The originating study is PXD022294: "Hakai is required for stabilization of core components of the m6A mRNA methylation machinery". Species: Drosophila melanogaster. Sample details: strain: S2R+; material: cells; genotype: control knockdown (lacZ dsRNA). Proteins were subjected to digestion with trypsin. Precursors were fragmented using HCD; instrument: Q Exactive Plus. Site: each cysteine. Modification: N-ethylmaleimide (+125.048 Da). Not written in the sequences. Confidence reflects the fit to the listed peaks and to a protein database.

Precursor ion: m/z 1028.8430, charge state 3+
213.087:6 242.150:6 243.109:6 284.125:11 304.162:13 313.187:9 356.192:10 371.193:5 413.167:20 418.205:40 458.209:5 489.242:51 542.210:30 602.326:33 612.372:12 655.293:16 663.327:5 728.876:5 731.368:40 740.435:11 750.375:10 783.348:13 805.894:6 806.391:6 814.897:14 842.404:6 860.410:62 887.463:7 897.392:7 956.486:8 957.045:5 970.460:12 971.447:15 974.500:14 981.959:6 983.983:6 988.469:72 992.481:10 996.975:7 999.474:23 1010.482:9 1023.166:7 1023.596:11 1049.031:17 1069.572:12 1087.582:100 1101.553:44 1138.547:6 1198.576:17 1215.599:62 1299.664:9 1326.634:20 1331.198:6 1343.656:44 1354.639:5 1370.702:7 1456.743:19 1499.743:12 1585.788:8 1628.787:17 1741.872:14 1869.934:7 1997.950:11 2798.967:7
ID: KLEQLGAM[Oxidation]SLPDAEELQNLQEELANER
Probability: 0.99
Modified residues: oxidation on M8; Theoretical neutral mass: 3083.5081 Da; Error: -0.3 ppm; Backbone bonds with an ion: 19 of 26; From protein: Kinesin-like protein Klp61F (Klp61F, P46863); Position in protein: 690-716; Observed mass: 3083.507 Da
Fragment annotation:
b10	1087.582
y8	988.469
y7	860.410
y10	1215.599
y4	489.242
y11	1343.656
y9	1101.553
y6	731.368
y3	418.205
y5	602.326
PDAEE internal	542.210
y17++	999.474
PDAE internal	413.167
y11-NH3	1326.634
y12	1456.743
b15	1628.787
y10-NH3	1198.576
b19++	1049.031
PDAEEL internal	655.293
y8-NH3	971.447
b16	1741.872
b15++	814.897
b9	974.500
y2	304.162
b10-H2O	1069.572
y8-H2O	970.460
b5	612.372
b14	1499.743
y17	1997.950
b7	740.435
PDA internal	284.125
LQN internal	356.192
b14++	750.375
b18++	992.481
b12	1299.664
b9-H2O	956.486
y13	1585.788
b13	1370.702
b8	887.463
parent-NH3+++	1023.166
b17	1869.934
PD internal	213.087
QL internal	242.150
b18-NH3++	983.983
b15-NH3++	806.391
y7-H2O	842.404
QN internal	243.109
b15-H2O++	805.894
y11-H2O++	663.327
y12++	728.876
LEQ internal	371.193